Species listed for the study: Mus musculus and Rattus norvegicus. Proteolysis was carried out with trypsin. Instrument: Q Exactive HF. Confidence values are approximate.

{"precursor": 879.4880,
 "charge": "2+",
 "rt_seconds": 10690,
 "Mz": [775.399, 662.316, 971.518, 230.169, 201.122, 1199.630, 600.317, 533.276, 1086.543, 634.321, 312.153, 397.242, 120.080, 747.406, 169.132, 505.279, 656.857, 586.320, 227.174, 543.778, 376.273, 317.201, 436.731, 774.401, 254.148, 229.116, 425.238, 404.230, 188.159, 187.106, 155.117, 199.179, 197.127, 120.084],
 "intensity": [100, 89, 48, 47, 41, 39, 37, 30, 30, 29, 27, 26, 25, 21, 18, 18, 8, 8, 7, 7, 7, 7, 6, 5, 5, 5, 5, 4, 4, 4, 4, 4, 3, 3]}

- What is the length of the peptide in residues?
  Residues: 15.

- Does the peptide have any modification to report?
  Yes, it has a TMT 6/10/11-plex tag on the N-terminus.

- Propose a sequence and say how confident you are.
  {"[TMT6plex]-SSEELPVDIILASVG": "99%"}

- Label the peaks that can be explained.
  b1 = 317.20, b2 = 404.23, b3 = 533.28, b4 = 662.32, b5 = 775.40, b7 = 971.52, b8 = 1086.54, b9 = 1199.63, a3 = 505.28, a4 = 634.32, a5 = 747.41, int(PV-CO) = 169.13, int(SV) = 187.11, int(PV) = 197.13, int(II-CO) = 199.18, int(DI-CO) = 201.12, int(II) = 227.17, int(DI) = 229.12, int(PVD) = 312.15, int(LPVD) = 425.24, cleaved tag = 230.17